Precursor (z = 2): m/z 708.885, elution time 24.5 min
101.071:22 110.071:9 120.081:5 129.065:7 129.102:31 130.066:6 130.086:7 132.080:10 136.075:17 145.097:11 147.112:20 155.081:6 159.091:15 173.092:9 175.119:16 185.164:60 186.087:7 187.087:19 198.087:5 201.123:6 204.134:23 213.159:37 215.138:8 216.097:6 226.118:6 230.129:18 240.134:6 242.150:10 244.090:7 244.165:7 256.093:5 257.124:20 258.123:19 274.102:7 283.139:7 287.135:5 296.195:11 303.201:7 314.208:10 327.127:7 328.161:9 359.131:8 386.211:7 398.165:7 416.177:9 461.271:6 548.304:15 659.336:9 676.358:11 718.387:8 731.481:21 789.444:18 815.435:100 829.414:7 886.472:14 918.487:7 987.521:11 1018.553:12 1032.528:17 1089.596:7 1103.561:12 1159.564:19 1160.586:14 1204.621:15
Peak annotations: nothing assigned
Peptide candidates: not identified

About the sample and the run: Species: Prorocentrum donghaiense. Trypsin digestion, Strata-X C18 desalting, high-pH reversed-phase fractionation into 10 fractions, each analysed twice by nano-LC-MS/MS on a Q Exactive HF, data-dependent top-30 acquisition, label-free. Conditions of this sample: material: cells (field phytoplankton); setting: coastal sea, dinoflagellate bloom area; extract: tryptic peptides, high-pH reversed-phase fraction. The proteins were cleaved with trypsin. Recorded with HCD fragmentation (instrument: Q Exactive HF).